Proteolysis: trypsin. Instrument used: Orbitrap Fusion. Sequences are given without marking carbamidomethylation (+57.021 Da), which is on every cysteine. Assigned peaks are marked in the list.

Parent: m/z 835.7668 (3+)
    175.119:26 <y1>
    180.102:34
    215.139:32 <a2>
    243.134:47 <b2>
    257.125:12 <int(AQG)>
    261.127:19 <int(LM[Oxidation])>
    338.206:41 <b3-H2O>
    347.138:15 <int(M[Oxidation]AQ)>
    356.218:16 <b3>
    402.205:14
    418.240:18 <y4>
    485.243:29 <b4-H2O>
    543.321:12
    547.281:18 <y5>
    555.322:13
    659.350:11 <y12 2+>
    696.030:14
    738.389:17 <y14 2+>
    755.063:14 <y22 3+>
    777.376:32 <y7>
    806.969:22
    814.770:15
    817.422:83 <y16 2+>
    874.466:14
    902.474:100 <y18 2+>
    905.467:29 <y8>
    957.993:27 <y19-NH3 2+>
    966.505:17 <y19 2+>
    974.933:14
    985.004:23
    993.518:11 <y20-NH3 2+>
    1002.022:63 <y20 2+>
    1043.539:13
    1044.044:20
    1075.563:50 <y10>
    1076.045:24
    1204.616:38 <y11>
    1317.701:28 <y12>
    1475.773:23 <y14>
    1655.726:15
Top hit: ELLM[Oxidation]AQGLSASALEGLKTEEGSVR (confidence 0.99)
Theoretical neutral mass: 2504.2792 Da
Backbone bonds with an ion: 15 of 23
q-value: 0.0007
Taxon: Homo sapiens
Order not shown by the fragments: E1-L2, G7-L8, S9-A10, S11-A12, G15-L16, T18-E19, G21-V23